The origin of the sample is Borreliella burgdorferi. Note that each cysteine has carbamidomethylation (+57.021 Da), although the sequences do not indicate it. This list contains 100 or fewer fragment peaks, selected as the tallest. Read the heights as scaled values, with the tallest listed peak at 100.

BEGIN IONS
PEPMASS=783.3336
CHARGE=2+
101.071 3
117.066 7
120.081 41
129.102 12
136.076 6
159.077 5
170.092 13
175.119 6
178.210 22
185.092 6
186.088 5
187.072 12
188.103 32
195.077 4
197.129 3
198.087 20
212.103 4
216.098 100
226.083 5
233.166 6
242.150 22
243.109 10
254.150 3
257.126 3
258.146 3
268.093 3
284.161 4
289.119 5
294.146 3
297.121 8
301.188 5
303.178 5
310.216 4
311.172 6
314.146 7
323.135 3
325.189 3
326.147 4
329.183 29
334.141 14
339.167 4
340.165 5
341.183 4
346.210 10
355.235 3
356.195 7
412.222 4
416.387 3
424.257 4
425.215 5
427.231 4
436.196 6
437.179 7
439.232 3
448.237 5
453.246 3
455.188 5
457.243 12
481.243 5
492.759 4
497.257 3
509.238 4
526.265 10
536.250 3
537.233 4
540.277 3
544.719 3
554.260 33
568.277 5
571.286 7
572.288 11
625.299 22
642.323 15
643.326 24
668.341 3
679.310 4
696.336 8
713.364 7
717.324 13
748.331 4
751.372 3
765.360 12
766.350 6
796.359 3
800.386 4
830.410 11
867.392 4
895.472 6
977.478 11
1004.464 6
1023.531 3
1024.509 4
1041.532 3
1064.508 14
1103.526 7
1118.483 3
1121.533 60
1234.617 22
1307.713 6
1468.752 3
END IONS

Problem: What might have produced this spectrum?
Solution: NTIDTYGSCDTYR
Reliability: near certain, 99%

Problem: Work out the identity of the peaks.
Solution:
216.098: b2
554.260: y4
188.103: a2
329.183: b3
198.087: b2-H2O
175.119: y1
136.076: immonium Y
311.172: b3-H2O
301.188: a3
537.233: y4-NH3
536.250: y4-H2O
439.232: y3